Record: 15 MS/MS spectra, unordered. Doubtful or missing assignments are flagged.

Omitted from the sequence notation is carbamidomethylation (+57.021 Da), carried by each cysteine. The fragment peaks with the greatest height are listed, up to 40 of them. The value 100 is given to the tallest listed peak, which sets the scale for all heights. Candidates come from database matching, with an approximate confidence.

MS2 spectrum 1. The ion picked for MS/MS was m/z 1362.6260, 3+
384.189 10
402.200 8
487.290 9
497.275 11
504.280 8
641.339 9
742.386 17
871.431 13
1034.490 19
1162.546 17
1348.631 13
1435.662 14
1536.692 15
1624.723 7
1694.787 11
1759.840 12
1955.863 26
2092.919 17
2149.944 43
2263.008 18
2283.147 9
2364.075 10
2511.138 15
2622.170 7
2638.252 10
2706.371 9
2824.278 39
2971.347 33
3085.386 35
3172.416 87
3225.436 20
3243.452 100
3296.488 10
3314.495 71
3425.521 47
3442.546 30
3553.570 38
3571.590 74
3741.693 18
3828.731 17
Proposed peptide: GSISGIEQAASNFGQQFTLGHCTASTSWQYETHEVTR, probability 99%
Formula: C175H261N51O61S; Calculated monoisotopic mass: 4084.8610 Da; Bond coverage: 27 of 36
Labelled peaks: y4+ = 504.280 | y5+ = 641.339 | y6+ = 742.386 | y7+ = 871.431 | y8+ = 1034.490 | y9+ = 1162.546 | y10+ = 1348.631 | y11+ = 1435.662 | y12+ = 1536.692 | y14+ = 1694.787 | y16+ = 1955.863 | y17+ = 2092.919 | y18+ = 2149.944 | y19+ = 2263.008 | y20+ = 2364.075 | y21+ = 2511.138 | y24+ = 2824.278 | y25+ = 2971.347 | y26+ = 3085.386 | y27+ = 3172.416 | y28+ = 3243.452 | y29+ = 3314.495 | y30+ = 3442.546 | y31+ = 3571.590 | y33+ = 3741.693 | y34+ = 3828.731 | b5+ = 402.200 | y22-NH3+ = 2622.170 | y28-H2O+ = 3225.436 | y29-H2O+ = 3296.488 | y30-NH3+ = 3425.521 | y31-H2O+ = 3553.570 | b5-H2O+ = 384.189 | b6-H2O+ = 497.275

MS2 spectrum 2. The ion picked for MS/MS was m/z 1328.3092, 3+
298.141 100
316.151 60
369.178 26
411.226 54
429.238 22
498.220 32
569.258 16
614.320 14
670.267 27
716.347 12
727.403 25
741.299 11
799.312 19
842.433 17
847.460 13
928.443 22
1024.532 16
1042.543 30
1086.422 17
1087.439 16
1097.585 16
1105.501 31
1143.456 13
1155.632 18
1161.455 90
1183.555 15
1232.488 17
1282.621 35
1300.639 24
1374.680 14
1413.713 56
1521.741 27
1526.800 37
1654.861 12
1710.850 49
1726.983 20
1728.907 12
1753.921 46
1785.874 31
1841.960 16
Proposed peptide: DVTLPSGSTLAIDEETVLLQVVAAQAEAPAEAEGDESAEG, probability 60%
Labelled peaks: y12+ = 1161.455 | y13+ = 1232.488 | b3+ = 316.151 | b4+ = 429.238 | b11+ = 1042.543 | b12+ = 1155.632 | b18+ = 1841.960 | y12-H2O+ = 1143.456 | b3-H2O+ = 298.141 | b4-H2O+ = 411.226 | b11-H2O+ = 1024.532 | b17-H2O+ = 1710.850 | AEAP internal = 369.178 | PAEAE internal = 498.220

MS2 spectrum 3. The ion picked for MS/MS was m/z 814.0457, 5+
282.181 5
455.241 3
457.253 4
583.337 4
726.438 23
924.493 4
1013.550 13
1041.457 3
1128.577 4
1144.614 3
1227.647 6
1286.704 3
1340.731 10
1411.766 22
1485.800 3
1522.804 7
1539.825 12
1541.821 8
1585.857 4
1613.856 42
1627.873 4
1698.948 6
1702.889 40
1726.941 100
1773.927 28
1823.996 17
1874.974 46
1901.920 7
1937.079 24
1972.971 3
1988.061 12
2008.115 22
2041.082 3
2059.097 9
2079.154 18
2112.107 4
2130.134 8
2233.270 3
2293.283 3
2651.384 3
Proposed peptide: AFVHKPAALDHVQAGALPLAALTAYQALVDTADIRPGQR, probability 99%
Formula: C183H293N53O52; Calculated monoisotopic mass: 4065.1912 Da; Bond coverage: 21 of 38
Labelled peaks: y4+ = 457.253 | y6+ = 726.438 | y9+ = 1013.550 | y10+ = 1128.577 | y11+ = 1227.647 | y12+ = 1340.731 | y13+ = 1411.766 | y14+ = 1539.825 | y15+ = 1702.889 | y16+ = 1773.927 | y17+ = 1874.974 | y18+ = 1988.061 | y19+ = 2059.097 | y20+ = 2130.134 | b4+ = 455.241 | b5+ = 583.337 | b12+ = 1286.704 | b14+ = 1485.800 | b16+ = 1613.856 | b17+ = 1726.941 | b18+ = 1823.996 | b19+ = 1937.079 | b20+ = 2008.115 | b21+ = 2079.154 | b23+ = 2293.283 | y14-NH3+ = 1522.804 | y19-H2O+ = 2041.082 | y20-H2O+ = 2112.107 | a16+ = 1585.857 | a17+ = 1698.948 | ALP internal = 282.181

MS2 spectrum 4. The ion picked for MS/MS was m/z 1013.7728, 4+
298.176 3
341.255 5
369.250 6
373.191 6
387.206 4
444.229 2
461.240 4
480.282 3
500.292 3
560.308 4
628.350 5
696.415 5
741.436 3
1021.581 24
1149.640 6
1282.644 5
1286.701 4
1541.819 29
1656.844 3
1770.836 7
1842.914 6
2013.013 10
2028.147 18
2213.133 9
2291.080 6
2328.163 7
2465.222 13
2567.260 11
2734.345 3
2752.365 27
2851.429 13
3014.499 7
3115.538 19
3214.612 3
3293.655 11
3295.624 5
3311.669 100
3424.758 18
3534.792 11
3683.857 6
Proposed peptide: LAALMQLPVTYVWTHDSIGLGEDGPTHQPVEHLSALR, probability 99%
Formula: C182H283N49O54S; Calculated monoisotopic mass: 4051.0626 Da; Bond coverage: 20 of 36
Labelled peaks: y6+ = 696.415 | y9+ = 1021.581 | y10+ = 1149.640 | y11+ = 1286.701 | y14+ = 1541.819 | y15+ = 1656.844 | y17+ = 1842.914 | y19+ = 2013.013 | y21+ = 2213.133 | y22+ = 2328.163 | y23+ = 2465.222 | y25+ = 2752.365 | y26+ = 2851.429 | y27+ = 3014.499 | y28+ = 3115.538 | y29+ = 3214.612 | y30+ = 3311.669 | y31+ = 3424.758 | y33+ = 3683.857 | b4+ = 369.250 | b5+ = 500.292 | b6+ = 628.350 | b7+ = 741.436 | y25-H2O+ = 2734.345 | y30-H2O+ = 3293.655 | y32-H2O+ = 3534.792 | a4+ = 341.255 | PVT internal = 298.176 | LMQ internal = 373.191 | VWT internal = 387.206 | ALMQ internal = 444.229 | PVTY internal = 461.240 | PVTYV internal = 560.308

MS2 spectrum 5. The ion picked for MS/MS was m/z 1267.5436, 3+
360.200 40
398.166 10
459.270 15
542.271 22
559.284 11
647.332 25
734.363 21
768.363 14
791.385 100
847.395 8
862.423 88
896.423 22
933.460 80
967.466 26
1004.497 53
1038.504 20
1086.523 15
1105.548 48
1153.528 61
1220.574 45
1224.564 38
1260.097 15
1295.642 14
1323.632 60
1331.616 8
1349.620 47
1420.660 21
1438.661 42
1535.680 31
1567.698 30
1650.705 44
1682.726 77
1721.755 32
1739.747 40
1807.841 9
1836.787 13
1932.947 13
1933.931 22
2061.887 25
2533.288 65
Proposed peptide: AGGAERPEGAAADAVDEDGPQDADDAEDTAAAGSGMVGQR, probability 99%
Formula: C149H234N48O67S; Calculated monoisotopic mass: 3799.6100 Da; Bond coverage: 27 of 39
Labelled peaks: y3+ = 360.200 | y4+ = 459.270 | y6+ = 647.332 | y7+ = 734.363 | y8+ = 791.385 | y9+ = 862.423 | y10+ = 933.460 | y11+ = 1004.497 | y12+ = 1105.548 | y13+ = 1220.574 | y14+ = 1349.620 | y15+ = 1420.660 | y16+ = 1535.680 | y17+ = 1650.705 | y18+ = 1721.755 | y21+ = 2061.887 | b6+ = 542.271 | b8+ = 768.363 | b10+ = 896.423 | b11+ = 967.466 | b12+ = 1038.504 | b13+ = 1153.528 | b14+ = 1224.564 | b15+ = 1323.632 | b16+ = 1438.661 | b17+ = 1567.698 | b18+ = 1682.726 | b19+ = 1739.747 | y14-H2O+ = 1331.616 | a15+ = 1295.642 | DGPQ internal = 398.166

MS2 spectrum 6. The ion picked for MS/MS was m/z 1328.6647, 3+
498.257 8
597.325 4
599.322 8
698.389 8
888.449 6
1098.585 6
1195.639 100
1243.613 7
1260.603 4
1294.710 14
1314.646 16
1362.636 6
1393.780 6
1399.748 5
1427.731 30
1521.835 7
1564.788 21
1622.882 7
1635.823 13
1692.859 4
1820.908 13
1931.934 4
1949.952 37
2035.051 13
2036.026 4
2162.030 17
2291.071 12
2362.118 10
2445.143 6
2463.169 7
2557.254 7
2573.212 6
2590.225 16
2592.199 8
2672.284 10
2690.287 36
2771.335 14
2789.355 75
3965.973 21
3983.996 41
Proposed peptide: EQRPQNFETLAIHAGQEPDEATGAVVPPIYQVSTYK, probability 99%
Formula: C177H271N47O58; Calculated monoisotopic mass: 3982.9701 Da; Bond coverage: 20 of 35
Labelled peaks: y4+ = 498.257 | y5+ = 597.325 | y7+ = 888.449 | y9+ = 1098.585 | y10+ = 1195.639 | y11+ = 1294.710 | y12+ = 1393.780 | y14+ = 1521.835 | y15+ = 1622.882 | y19+ = 2035.051 | y24+ = 2557.254 | b10+ = 1243.613 | b11+ = 1314.646 | b12+ = 1427.731 | b13+ = 1564.788 | b14+ = 1635.823 | b15+ = 1692.859 | b16+ = 1820.908 | b17+ = 1949.952 | b19+ = 2162.030 | b20+ = 2291.071 | b21+ = 2362.118 | b22+ = 2463.169 | b23++ = 1260.603 | b25+ = 2690.287 | b26+ = 2789.355 | b17-H2O+ = 1931.934 | b22-H2O+ = 2445.143 | b24-H2O+ = 2573.212 | b25-H2O+ = 2672.284 | b26-H2O+ = 2771.335 | a12+ = 1399.748 | precursor+ = 3983.996 | PPIYQ internal = 599.322 | PPIYQV internal = 698.389 | y19+ isotope = 2036.026

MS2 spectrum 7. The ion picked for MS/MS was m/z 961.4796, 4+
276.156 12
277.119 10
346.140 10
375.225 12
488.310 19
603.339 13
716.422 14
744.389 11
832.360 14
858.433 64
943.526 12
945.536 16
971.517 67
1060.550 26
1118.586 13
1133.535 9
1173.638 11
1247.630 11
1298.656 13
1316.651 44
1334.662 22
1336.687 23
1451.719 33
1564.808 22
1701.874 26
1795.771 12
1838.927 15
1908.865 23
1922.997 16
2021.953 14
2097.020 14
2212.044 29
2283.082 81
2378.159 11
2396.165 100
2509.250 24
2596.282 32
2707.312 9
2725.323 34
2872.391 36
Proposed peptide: AKGDITSANIFESILADEEHHIDYLDTQLDLVEK, probability 99%
Formula: C169H264N42O60; Calculated monoisotopic mass: 3841.8898 Da; Bond coverage: 21 of 33
Labelled peaks: y2+ = 276.156 | y3+ = 375.225 | y4+ = 488.310 | y5+ = 603.339 | y6+ = 716.422 | y9+ = 1060.550 | y10+ = 1173.638 | y12+ = 1451.719 | y13+ = 1564.808 | y14+ = 1701.874 | y15+ = 1838.927 | y17+ = 2097.020 | y18+ = 2212.044 | y19+ = 2283.082 | y20+ = 2396.165 | y21+ = 2509.250 | y22+ = 2596.282 | y22++ = 1298.656 | y23+ = 2725.323 | y24+ = 2872.391 | b8+ = 744.389 | b9+ = 858.433 | b10+ = 971.517 | b11+ = 1118.586 | b12+ = 1247.630 | b13+ = 1334.662 | y19-NH3++ = 1133.535 | y20-H2O+ = 2378.159 | y23-H2O+ = 2707.312 | b13-H2O+ = 1316.651 | a10+ = 943.526 | FE internal = 277.119

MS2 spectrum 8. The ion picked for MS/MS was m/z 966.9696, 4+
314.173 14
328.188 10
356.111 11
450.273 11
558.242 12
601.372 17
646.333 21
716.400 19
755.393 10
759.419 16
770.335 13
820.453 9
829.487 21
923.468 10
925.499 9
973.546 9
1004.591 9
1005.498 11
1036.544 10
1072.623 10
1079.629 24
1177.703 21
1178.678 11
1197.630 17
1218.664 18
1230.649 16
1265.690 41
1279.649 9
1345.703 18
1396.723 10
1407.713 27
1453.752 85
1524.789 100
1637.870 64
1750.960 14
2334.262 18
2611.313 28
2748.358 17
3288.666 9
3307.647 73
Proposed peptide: LAEEDPSFQVHTDEETGQTIIAGMGELHLDVLVDR, probability 90%
Formula: C166H262N44O60S; Calculated monoisotopic mass: 3863.8524 Da; Bond coverage: 12 of 34
Labelled peaks: y5+ = 601.372 | y6+ = 716.400 | y7+ = 829.487 | y9+ = 1079.629 | y11+ = 1265.690 | y12+ = 1396.723 | y13+ = 1453.752 | y14+ = 1524.789 | y15+ = 1637.870 | y16+ = 1750.960 | y30+ = 3307.647 | b3+ = 314.173 | b5+ = 558.242 | LDV internal = 328.188

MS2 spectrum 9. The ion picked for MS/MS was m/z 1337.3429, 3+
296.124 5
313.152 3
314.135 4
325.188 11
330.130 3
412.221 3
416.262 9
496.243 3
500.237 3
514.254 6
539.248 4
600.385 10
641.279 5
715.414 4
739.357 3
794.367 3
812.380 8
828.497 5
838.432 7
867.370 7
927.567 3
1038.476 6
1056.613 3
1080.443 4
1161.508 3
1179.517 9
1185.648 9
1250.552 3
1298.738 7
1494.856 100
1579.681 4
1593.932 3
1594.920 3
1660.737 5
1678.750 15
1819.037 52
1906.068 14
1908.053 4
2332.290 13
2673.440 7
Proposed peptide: VAEEAPAGSPEPDAEEVPDTLSPQVPVIEEVLDAIGIAR, probability 90%
Formula: C175H281N43O64; Calculated monoisotopic mass: 4009.0056 Da; Bond coverage: 18 of 38
Labelled peaks: y4+ = 416.262 | y6+ = 600.385 | y7+ = 715.414 | y8+ = 828.497 | y9+ = 927.567 | y10+ = 1056.613 | y11+ = 1185.648 | y12+ = 1298.738 | y14+ = 1494.856 | y15+ = 1593.932 | y17+ = 1819.037 | y18+ = 1906.068 | y22+ = 2332.290 | b5+ = 500.237 | b9+ = 812.380 | b11+ = 1038.476 | b13+ = 1250.552 | b16+ = 1579.681 | b17+ = 1678.750 | b9-H2O+ = 794.367 | b17-H2O+ = 1660.737 | SPE-H2O internal = 296.124 | SPQ internal = 313.152 | SPE internal = 314.135 | PQV internal = 325.188 | AEE internal = 330.130 | SPQV internal = 412.221 | PDTLS internal = 514.254 | PAGSPE internal = 539.248 | PDAEEV internal = 641.279 | y15+ isotope = 1594.920

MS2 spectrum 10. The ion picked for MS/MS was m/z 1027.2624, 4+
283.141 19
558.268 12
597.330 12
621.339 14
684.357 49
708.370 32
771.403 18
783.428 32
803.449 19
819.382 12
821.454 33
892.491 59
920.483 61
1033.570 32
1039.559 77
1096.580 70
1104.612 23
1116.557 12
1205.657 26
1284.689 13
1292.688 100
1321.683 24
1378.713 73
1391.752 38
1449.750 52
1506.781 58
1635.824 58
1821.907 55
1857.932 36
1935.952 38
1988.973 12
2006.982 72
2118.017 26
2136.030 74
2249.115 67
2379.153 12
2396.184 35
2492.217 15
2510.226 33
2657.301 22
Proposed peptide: LDGVVHSIAFGPQGAFNFLEANWEDVSTALHVSSYSLK, probability 99%
Formula: C188H277N47O57; Calculated monoisotopic mass: 4105.0221 Da; Bond coverage: 27 of 37
Labelled peaks: y5+ = 597.330 | y6+ = 684.357 | y7+ = 783.428 | y8+ = 920.483 | y9+ = 1033.570 | y10+ = 1104.612 | y11+ = 1205.657 | y12+ = 1292.688 | y13+ = 1391.752 | y14+ = 1506.781 | y15+ = 1635.824 | y16+ = 1821.907 | y17+ = 1935.952 | y18+ = 2006.982 | y19+ = 2136.030 | y20+ = 2249.115 | y21+ = 2396.184 | y22+ = 2510.226 | y23+ = 2657.301 | b6+ = 621.339 | b7+ = 708.370 | b8+ = 821.454 | b9+ = 892.491 | b10+ = 1039.559 | b11+ = 1096.580 | b13+ = 1321.683 | b14+ = 1378.713 | b15+ = 1449.750 | b18+ = 1857.932 | y18-H2O+ = 1988.973 | y19-H2O+ = 2118.017 | y20-NH3++ = 1116.557 | y21-NH3+ = 2379.153 | y22-H2O+ = 2492.217 | b8-H2O+ = 803.449 | GPQ internal = 283.141

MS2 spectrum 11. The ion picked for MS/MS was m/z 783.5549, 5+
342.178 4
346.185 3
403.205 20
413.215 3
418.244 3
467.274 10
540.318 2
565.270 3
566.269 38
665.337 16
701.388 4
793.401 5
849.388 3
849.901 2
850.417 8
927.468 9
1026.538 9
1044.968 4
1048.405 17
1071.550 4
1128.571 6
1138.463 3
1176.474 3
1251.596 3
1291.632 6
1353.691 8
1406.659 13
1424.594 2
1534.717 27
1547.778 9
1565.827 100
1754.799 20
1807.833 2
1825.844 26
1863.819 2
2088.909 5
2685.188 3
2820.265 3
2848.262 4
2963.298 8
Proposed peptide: RGPGVPHQNQGYDQYGAPQGPGHDDGYNTGQVYGGGGR, probability 90%
Formula: C166H237N55O57; Calculated monoisotopic mass: 3912.7337 Da; Bond coverage: 18 of 37
Labelled peaks: y4+ = 346.185 | y5+ = 403.205 | y6+ = 566.269 | y7+ = 665.337 | y8+ = 793.401 | y9+ = 850.417 | y19+ = 1863.819 | y21+ = 2088.909 | y21++ = 1044.968 | b5+ = 467.274 | b7+ = 701.388 | b10+ = 1071.550 | b11+ = 1128.571 | b12+ = 1291.632 | b13+ = 1406.659 | b14+ = 1534.717 | b15++ = 849.388 | b16+ = 1754.799 | b17+ = 1825.844 | b28+ = 2963.298 | b17-H2O+ = 1807.833 | b15++ isotope = 849.901

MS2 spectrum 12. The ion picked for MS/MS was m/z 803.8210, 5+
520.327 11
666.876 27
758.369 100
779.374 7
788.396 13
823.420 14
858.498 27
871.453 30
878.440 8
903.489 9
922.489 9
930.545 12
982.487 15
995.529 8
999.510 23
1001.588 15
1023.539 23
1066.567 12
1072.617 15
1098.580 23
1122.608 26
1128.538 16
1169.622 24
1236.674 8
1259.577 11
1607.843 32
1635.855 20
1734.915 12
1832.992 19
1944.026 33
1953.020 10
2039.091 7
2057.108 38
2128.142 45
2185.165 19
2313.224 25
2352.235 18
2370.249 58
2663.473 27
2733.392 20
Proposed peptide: VAVLHPEALAATGEALREDLAGQGYEAIAVQLPNAEEAK, probability 90%
Formula: C176H284N48O59; Calculated monoisotopic mass: 4014.0698 Da; Bond coverage: 17 of 38
Labelled peaks: y7+ = 758.369 | y8+ = 871.453 | y9+ = 999.510 | y10+ = 1098.580 | y11+ = 1169.622 | y15++ = 823.420 | b5+ = 520.327 | b9+ = 930.545 | b10+ = 1001.588 | b11+ = 1072.617 | b19+ = 1944.026 | b20+ = 2057.108 | b21+ = 2128.142 | b22+ = 2185.165 | b23+ = 2313.224 | b24+ = 2370.249 | b27+ = 2733.392 | b34++ = 1734.915 | y9-NH3+ = 982.487 | b20-H2O+ = 2039.091 | b24-H2O+ = 2352.235

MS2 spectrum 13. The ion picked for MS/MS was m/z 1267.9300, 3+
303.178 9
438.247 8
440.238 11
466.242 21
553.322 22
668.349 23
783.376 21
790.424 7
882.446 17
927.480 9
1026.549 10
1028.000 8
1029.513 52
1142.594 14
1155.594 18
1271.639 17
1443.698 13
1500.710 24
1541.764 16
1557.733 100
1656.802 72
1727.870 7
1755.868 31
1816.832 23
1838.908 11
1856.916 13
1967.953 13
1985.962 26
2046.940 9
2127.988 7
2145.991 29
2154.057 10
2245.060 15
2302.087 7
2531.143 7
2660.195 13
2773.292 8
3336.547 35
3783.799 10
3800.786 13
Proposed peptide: GLGTHPGGIHVELTGDDVTECVGGGDEIFVDDLHQR, probability 99%
Formula: C161H249N47O58S; Calculated monoisotopic mass: 3800.7700 Da; Bond coverage: 23 of 35
Labelled peaks: y2+ = 303.178 | y3+ = 440.238 | y4+ = 553.322 | y5+ = 668.349 | y6+ = 783.376 | y7+ = 882.446 | y8+ = 1029.513 | y9+ = 1142.594 | y10+ = 1271.639 | y12+ = 1443.698 | y13+ = 1500.710 | y14+ = 1557.733 | y16+ = 1816.832 | y18+ = 2046.940 | y31+ = 3336.547 | b5+ = 466.242 | b9+ = 790.424 | b10+ = 927.480 | b11+ = 1026.549 | b12+ = 1155.594 | b16+ = 1541.764 | b17+ = 1656.802 | b18+ = 1755.868 | b19+ = 1856.916 | b20+ = 1985.962 | b21+ = 2145.991 | b22+ = 2245.060 | b23+ = 2302.087 | b26+ = 2531.143 | b27+ = 2660.195 | b28+ = 2773.292 | b19-H2O+ = 1838.908 | b20-H2O+ = 1967.953 | b21-H2O+ = 2127.988 | a5+ = 438.247 | a18+ = 1727.870

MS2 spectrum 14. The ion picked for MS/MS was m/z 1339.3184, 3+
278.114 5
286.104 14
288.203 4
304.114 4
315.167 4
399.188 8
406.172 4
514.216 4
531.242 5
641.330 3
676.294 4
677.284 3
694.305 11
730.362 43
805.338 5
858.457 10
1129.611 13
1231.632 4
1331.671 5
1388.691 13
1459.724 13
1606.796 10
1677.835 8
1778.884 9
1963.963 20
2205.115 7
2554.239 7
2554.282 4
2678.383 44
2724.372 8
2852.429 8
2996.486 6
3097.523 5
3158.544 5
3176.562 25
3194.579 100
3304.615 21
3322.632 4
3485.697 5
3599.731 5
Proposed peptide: DTSINYQPTGSGAGITTFLQGQTAFAGSDSALKPEEVEK, probability 99%
Formula: C174H271N45O64; Calculated monoisotopic mass: 4014.9334 Da; Bond coverage: 21 of 38
Labelled peaks: y6+ = 730.362 | y7+ = 858.457 | y10+ = 1129.611 | y12+ = 1331.671 | y13+ = 1388.691 | y14+ = 1459.724 | y15+ = 1606.796 | y16+ = 1677.835 | y17+ = 1778.884 | y19+ = 1963.963 | y21+ = 2205.115 | y24+ = 2554.282 | y26+ = 2724.372 | y28+ = 2852.429 | y30+ = 2996.486 | y31+ = 3097.523 | y32+ = 3194.579 | y33+ = 3322.632 | y34+ = 3485.697 | y35+ = 3599.731 | b3+ = 304.114 | b5+ = 531.242 | b6+ = 694.305 | y32-H2O+ = 3176.562 | y33-H2O+ = 3304.615 | b3-H2O+ = 286.104 | b4-H2O+ = 399.188 | b5-NH3+ = 514.216 | b6-H2O+ = 676.294 | b6-NH3+ = 677.284 | b7-NH3+ = 805.338 | NY internal = 278.114 | SIN internal = 315.167 | NYQ internal = 406.172

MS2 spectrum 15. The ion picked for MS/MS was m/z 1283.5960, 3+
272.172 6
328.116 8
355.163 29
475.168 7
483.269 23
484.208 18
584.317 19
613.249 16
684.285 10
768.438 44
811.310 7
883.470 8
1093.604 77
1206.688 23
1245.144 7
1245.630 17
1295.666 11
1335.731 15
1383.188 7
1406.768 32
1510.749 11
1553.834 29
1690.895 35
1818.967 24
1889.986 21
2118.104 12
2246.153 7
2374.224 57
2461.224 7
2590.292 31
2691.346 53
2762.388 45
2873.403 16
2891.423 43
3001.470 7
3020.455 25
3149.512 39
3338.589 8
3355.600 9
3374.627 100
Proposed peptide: ETDEPQEEEATTDGAQEVAGAHFAELPLDAITPNPR, probability 99%
Formula: C163H250N44O64; Calculated monoisotopic mass: 3847.7660 Da; Bond coverage: 23 of 35
Labelled peaks: y2+ = 272.172 | y4+ = 483.269 | y5+ = 584.317 | y7+ = 768.438 | y8+ = 883.470 | y10+ = 1093.604 | y11+ = 1206.688 | y12+ = 1335.731 | y13+ = 1406.768 | y14+ = 1553.834 | y15+ = 1690.895 | y17+ = 1818.967 | y18+ = 1889.986 | y20+ = 2118.104 | y21+ = 2246.153 | y23+ = 2374.224 | y25+ = 2590.292 | y26+ = 2691.346 | y27+ = 2762.388 | y28+ = 2891.423 | y29+ = 3020.455 | y29++ = 1510.749 | y30+ = 3149.512 | y32+ = 3374.627 | b4+ = 475.168 | y28-H2O+ = 2873.403 | b3-H2O+ = 328.116 | b7-H2O+ = 811.310 | EPQ internal = 355.163 | EPQE internal = 484.208 | PQEEE internal = 613.249 | PQEEEA internal = 684.285

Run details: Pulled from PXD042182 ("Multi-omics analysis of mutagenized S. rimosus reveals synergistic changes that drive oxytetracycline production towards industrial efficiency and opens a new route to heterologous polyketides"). The sample analysed here came from Streptomyces rimosus subsp. rimosus. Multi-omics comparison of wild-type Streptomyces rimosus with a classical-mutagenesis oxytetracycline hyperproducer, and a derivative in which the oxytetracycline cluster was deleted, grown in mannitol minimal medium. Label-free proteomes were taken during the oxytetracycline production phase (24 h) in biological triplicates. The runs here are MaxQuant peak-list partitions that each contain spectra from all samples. Enzyme used for proteolysis: trypsin. Instrument used: Q Exactive HF. The peak lists were processed by MaxQuant, which moves fragments of known charge to their 1+ m/z.